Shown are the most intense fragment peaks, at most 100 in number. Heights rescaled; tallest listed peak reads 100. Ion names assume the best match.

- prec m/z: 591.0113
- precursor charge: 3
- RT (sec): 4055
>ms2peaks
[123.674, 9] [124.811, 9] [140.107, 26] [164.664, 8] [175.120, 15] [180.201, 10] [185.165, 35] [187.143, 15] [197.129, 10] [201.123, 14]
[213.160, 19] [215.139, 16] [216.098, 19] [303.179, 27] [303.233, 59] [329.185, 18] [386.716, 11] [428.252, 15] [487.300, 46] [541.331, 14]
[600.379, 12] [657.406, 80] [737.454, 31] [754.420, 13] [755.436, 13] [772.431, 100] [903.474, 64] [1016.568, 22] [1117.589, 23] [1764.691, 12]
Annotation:
175.12 → y1 +R
303.18 → y2 +Q
487.30 → y3 +K[Propionyl]
600.38 → y4 +L
657.41 → y5 +G
772.43 → y6 +D
386.72 → y6++
903.47 → y7 +M
1016.57 → y8 +L
213.16 → b2 +IV
428.25 → b4 +SQ
541.33 → b5 +L
754.42 → y6-H2O
737.45 → b7-H2O
185.17 → a2
187.14 → internal-LT-CO
197.13 → internal-LT-H2O
215.14 → internal-LT
216.10 → internal-SQ
329.19 → internal-SQL
Top candidate: IVSQLLTLMDGLK[Propionyl]QR - high, 90%
Chemical formula: C78H139N21O23S
Error: +2.7 ppm
Bonds covered: 11 of 14
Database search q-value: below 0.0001
Protein match: Transitional endoplasmic reticulum ATPase (VCP, P55072)
Neutral mass: 1770.012 Da
Order taken from the database: I1-V2, S3-Q4, L6-T7

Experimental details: The specimen is from Homo sapiens. Experimental condition: strain: U2OS; material: cells (histone gel bands from total extract). Proteolysis was carried out with trypsin. The spectra come from Q Exactive HF, and fragmentation was by HCD.